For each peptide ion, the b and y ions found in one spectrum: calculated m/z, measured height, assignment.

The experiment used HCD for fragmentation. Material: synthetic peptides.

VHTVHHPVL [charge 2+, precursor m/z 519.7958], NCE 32
231.170/7 <y2>
237.135/100 <b2>
328.223/50 <y3>
338.182/33 <b3>
356.188/22 <b6^2+>
404.714/17 <b7^2+>
454.248/18 <b8^2+>
465.282/19 <y4>
470.262/33 <y8^2+>
574.310/21 <b5>
602.341/8 <y5>
701.409/7 <y6>
711.369/41 <b6>
802.457/54 <y7>

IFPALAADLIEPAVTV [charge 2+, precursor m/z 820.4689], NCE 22
219.134/100 <y2>
261.160/13 <b2>
318.202/9 <y3>
486.292/70 <y5>
542.334/10 <b5>
613.371/16 <b6>
615.335/37 <y6>
684.408/14 <b7>
728.419/7 <y7>
799.435/9 <b8>
841.503/6 <y8>
912.519/24 <b9>
1025.603/43 <b10>
1154.646/60 <b11>
1322.735/17 <b13>
1421.804/21 <b14>

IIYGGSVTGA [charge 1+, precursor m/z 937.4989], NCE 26
227.175/25 <b2>
248.124/28 <y3>
347.193/6 <y4>
390.239/14 <b3>
434.225/7 <y5>
447.260/9 <b4>
491.246/8 <y6>
504.282/24 <b5>
548.267/32 <y7>
591.314/45 <b6>
690.382/43 <b7>
711.331/100 <y8>
791.430/44 <b8>
824.415/7 <y9>
848.451/17 <b9>

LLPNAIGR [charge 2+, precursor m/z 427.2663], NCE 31
175.119/5 <y1>
227.175/9 <b2>
232.140/9 <y2>
314.182/71 <y6^2+>
345.224/7 <y3>
370.724/2 <y7^2+>
416.262/22 <y4>
530.305/35 <y5>
627.357/100 <y6>

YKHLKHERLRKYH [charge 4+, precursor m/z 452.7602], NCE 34
156.077/18 <y1>
291.512/1 <y6^3+>
292.166/8 <b2>
319.140/2 <y2>
334.526/1 <y7^3+>
335.705/1 <b5^2+>
358.714/1 <y5^2+>
364.874/1 <b8^3+>
380.212/10 <y8^3+>
422.911/3 <y9^3+>
429.224/2 <b3>
436.764/4 <y6^2+>
447.235/2 <y3>
454.602/4 <b10^3+>
460.605/52 <y10^3+>
497.300/1 <b11^3+>
501.286/15 <y7^2+>
506.292/100 <y11^3+>
542.309/1 <b4>
548.990/10 <y12^3+>
551.655/1 <b12^3+>
569.815/16 <y8^2+>
603.336/1 <y4>
603.349/1 <b9^2+>
633.863/31 <y9^2+>
681.399/3 <b10^2+>
690.405/51 <y10^2+>
716.420/1 <y5>
745.447/1 <b11^2+>
758.934/10 <y11^2+>

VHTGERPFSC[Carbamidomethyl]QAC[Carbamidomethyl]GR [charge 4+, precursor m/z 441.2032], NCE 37
175.119/25 <y1>
232.140/32 <y2>
237.135/94 <b2>
338.182/10 <b3>
340.677/3 <b6^2+>
389.204/6 <b7^2+>
392.171/100 <y3>
395.204/17 <b4>
462.738/9 <b8^2+>
463.208/49 <y4>
506.254/10 <b9^2+>
509.226/2 <y13^3+>
586.269/5 <b10^2+>
591.267/7 <y5>
680.347/2 <b6>

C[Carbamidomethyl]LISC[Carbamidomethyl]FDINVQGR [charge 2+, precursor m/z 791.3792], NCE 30
175.119/6 <y1>
232.140/7 <y2>
274.122/91 <b2>
360.199/22 <y3>
387.206/26 <b3>
459.267/5 <y4>
573.310/20 <y5>
686.394/22 <y6>
801.421/20 <y7>
948.490/25 <y8>
1108.520/38 <y9>
1195.552/100 <y10>
1308.636/44 <y11>

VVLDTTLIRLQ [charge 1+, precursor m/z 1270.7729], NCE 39
147.076/7 <y1>
199.144/44 <b2>
260.160/13 <y2>
312.228/9 <b3>
416.262/16 <y3>
427.255/20 <b4>
528.303/7 <b5>
529.346/9 <y4>
629.350/13 <b6>
642.430/7 <y5>
742.435/5 <b7>
743.477/6 <y6>
844.525/100 <y7>
959.552/5 <y8>
1011.620/24 <b9>
1124.704/6 <b10>